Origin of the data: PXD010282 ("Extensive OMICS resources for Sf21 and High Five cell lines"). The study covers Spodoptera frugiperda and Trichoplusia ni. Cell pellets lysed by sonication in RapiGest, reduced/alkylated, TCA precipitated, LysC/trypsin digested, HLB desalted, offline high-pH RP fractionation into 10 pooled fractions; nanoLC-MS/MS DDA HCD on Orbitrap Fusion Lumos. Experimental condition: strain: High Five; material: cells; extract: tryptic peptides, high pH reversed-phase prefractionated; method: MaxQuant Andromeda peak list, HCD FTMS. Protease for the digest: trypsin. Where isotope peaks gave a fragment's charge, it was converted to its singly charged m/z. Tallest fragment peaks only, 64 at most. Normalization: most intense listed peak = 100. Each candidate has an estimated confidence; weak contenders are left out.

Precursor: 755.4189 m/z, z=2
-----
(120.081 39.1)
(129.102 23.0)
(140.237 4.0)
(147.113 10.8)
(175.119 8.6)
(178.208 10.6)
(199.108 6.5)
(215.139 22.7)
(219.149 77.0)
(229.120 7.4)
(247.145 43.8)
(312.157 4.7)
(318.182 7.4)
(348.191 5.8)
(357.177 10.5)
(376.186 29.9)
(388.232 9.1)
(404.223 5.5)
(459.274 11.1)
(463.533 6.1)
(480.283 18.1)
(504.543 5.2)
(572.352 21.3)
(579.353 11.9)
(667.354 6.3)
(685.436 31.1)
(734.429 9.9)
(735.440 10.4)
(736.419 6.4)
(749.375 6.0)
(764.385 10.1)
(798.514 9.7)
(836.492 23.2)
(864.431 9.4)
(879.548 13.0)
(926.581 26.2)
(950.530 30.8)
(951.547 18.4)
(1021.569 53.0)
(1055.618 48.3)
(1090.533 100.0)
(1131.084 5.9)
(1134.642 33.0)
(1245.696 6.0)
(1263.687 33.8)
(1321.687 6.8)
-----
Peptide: FVELANTGVVGYIK
Confidence: secure
Next best: none close
Modified residues: none; Calculated monoisotopic mass: 1508.8239 Da; Mass error: -0.4 ppm; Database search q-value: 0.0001; Precursor neutral mass: 1508.823 Da; Order taken from the database: F1-V2, G8-V9, G11-I13
Ion assignments:
-----
(120.081 39.1) [imm(F)]
(129.102 23.0) [y1-H2O]
(140.237 4.0) [?]
(147.113 10.8) [y1]
(175.119 8.6) [?]
(178.208 10.6) [?]
(199.108 6.5) [?]
(215.139 22.7) [?]
(219.149 77.0) [a2]
(229.120 7.4) [internal-VE]
(247.145 43.8) [b2]
(312.157 4.7) [?]
(318.182 7.4) [?]
(348.191 5.8) [a3]
(357.177 10.5) [?]
(376.186 29.9) [b3]
(388.232 9.1) [?]
(404.223 5.5) [?]
(459.274 11.1) [?]
(463.533 6.1) [?]
(480.283 18.1) [y4]
(504.543 5.2) [?]
(572.352 21.3) [?]
(579.353 11.9) [y5]
(667.354 6.3) [?]
(685.436 31.1) [?]
(734.429 9.9) [?]
(735.440 10.4) [y7]
(736.419 6.4) [?]
(749.375 6.0) [?]
(764.385 10.1) [?]
(798.514 9.7) [?]
(836.492 23.2) [y8]
(864.431 9.4) [?]
(879.548 13.0) [?]
(926.581 26.2) [?]
(950.530 30.8) [y9]
(951.547 18.4) [?]
(1021.569 53.0) [y10]
(1055.618 48.3) [?]
(1090.533 100.0) [?]
(1131.084 5.9) [?]
(1134.642 33.0) [y11]
(1245.696 6.0) [y12-H2O]
(1263.687 33.8) [y12]
(1321.687 6.8) [?]
-----